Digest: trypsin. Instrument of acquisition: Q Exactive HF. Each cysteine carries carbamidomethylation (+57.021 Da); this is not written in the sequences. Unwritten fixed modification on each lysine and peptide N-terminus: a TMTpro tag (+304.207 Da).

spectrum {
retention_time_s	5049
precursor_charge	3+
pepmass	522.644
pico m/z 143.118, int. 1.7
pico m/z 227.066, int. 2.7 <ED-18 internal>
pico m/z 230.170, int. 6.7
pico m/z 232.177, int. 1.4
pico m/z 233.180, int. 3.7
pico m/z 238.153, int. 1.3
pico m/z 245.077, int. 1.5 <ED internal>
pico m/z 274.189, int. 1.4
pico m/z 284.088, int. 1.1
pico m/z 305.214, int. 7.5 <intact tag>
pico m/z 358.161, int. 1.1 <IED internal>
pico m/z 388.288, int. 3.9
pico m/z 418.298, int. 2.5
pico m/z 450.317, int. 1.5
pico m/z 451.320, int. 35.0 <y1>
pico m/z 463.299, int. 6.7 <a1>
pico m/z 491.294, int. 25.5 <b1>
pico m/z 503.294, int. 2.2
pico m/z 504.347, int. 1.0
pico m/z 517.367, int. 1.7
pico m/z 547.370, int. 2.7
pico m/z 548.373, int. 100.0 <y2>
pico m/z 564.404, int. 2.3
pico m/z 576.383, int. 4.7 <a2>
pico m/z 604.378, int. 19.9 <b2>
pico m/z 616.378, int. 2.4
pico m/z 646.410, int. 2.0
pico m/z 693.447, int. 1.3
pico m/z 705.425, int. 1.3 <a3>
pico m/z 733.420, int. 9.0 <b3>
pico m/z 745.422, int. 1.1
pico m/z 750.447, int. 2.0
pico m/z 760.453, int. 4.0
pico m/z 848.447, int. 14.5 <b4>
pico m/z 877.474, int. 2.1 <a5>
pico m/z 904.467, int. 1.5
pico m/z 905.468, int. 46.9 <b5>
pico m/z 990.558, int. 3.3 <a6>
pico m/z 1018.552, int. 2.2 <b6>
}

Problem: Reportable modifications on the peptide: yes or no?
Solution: The answer is no.

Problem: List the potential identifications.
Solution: WIEDGIPK
P(correct): 99%

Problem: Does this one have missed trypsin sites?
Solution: None.